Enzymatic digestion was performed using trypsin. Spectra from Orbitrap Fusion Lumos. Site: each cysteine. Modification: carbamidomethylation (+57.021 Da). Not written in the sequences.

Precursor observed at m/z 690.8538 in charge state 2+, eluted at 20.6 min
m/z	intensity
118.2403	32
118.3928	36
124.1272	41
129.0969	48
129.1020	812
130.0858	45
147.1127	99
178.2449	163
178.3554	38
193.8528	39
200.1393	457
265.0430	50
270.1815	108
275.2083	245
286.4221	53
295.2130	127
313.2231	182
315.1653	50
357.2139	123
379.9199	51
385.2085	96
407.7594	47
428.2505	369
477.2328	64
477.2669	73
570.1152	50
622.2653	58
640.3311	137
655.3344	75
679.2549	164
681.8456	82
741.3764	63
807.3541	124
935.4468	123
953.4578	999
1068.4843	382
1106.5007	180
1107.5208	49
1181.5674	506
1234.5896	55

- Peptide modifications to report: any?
  The answer is no.

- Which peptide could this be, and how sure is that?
  AKLDPTDYSDKK (confidence 99%)

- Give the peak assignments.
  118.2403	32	?
118.3928	36	?
124.1272	41	?
129.0969	48	?
129.1020	812	y1-H2O
130.0858	45	y1-NH3
147.1127	99	y1
178.2449	163	?
178.3554	38	?
193.8528	39	?
200.1393	457	b2
265.0430	50	?
270.1815	108	?
275.2083	245	y2
286.4221	53	?
295.2130	127	b3-H2O
313.2231	182	b3
315.1653	50	?
357.2139	123	KLD internal
379.9199	51	?
385.2085	96	?
407.7594	47	?
428.2505	369	b4
477.2328	64	y8++
477.2669	73	y4
570.1152	50	?
622.2653	58	?
640.3311	137	y5
655.3344	75	y11++
679.2549	164	PTDYSD internal
681.8456	82	prec-H2O++
741.3764	63	b7
807.3541	124	?
935.4468	123	y8-H2O
953.4578	999	y8
1068.4843	382	y9
1106.5007	180	b10
1107.5208	49	?
1181.5674	506	y10
1234.5896	55	b11

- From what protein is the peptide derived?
  Fimbrillin family protein (CLI71_02065, A0A2A6EHP1), residues 300 to 311.